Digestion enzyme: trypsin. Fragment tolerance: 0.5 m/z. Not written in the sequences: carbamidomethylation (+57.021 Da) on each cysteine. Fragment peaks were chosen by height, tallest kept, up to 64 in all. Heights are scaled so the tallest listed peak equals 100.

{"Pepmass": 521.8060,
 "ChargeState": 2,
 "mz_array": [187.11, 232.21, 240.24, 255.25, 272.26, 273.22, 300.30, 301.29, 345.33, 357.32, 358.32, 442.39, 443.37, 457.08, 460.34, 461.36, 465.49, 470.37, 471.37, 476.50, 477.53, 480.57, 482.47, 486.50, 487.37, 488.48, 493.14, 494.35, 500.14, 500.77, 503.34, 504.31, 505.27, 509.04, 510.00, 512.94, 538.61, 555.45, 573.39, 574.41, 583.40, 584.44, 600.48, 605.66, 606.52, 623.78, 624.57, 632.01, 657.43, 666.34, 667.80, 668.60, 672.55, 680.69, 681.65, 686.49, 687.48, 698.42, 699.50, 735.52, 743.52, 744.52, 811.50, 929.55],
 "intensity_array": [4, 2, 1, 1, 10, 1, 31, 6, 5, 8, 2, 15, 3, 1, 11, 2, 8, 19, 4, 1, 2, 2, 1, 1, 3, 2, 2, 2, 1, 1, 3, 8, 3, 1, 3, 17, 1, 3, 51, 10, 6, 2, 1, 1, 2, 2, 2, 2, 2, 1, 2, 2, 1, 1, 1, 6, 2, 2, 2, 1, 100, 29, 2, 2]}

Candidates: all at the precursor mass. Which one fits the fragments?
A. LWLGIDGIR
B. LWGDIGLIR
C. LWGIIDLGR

Choose C, LWGIIDLGR.

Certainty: 99%
Annotation:
m/z 743.52: y7+
m/z 573.39: y5+
m/z 300.30: b2+
m/z 744.52: y7+ isotope
m/z 470.37: b4+
m/z 512.94: parent-H2O++
m/z 442.39: a4+ or y4-H2O+
m/z 460.34: y4+
m/z 272.26: a2+
m/z 574.41: y5+ isotope
m/z 465.49: y8++
m/z 357.32: b3+
m/z 583.40: b5+
m/z 686.49: y6+
m/z 345.33: y3+
m/z 471.37: b4+ isotope
m/z 698.42: b6+
m/z 461.36: y4+ isotope
m/z 687.48: y6+ isotope
m/z 584.44: b5+ isotope
m/z 358.32: b3+ isotope